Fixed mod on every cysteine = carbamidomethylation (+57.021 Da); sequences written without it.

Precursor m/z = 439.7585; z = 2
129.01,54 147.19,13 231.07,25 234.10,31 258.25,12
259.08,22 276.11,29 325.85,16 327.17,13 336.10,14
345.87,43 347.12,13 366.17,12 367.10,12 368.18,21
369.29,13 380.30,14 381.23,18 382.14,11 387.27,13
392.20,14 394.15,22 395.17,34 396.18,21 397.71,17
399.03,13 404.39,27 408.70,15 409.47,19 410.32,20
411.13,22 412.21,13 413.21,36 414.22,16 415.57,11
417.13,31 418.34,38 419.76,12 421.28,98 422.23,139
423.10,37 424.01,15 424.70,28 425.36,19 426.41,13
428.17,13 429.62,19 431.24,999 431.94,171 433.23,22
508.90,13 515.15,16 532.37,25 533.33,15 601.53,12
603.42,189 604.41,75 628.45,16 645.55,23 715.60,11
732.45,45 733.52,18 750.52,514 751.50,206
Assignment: KFANALSK
Posterior probability: 99%
Modifications: none
Calculated mass: 877.5022 Da
Precursor mass error: +0.3 ppm
Share of listed intensity explained: 60%
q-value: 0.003
Source protein: 6-phosphofructo-2-kinase/fructose-2, 6-biphosphatase 3 splice variant 2 (Pfkfb3, A7UAK5)
Organism: Mus musculus
Stretches of unproven order: A3-N4, A5-L6, S7-K8
Labelled peaks: 234.10 = y(2), 259.08 = b(2)-NH3, 276.11 = b(2), 418.34 = y(4), 431.24 = precursor-H2O 2+, 603.42 = y(6), 604.41 = y(6) iso1, 645.55 = b(6), 750.52 = y(7), 751.50 = y(7) iso1

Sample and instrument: The sample is from Mus musculus. Sample details: strain: Neuro2A; material: cells; extract: anti-FLAG immunoprecipitate, SDS-PAGE separated. The proteins were cleaved with trypsin. Data acquired on LTQ Orbitrap. Low-resolution MS/MS; allow 0.5 m/z on fragment masses.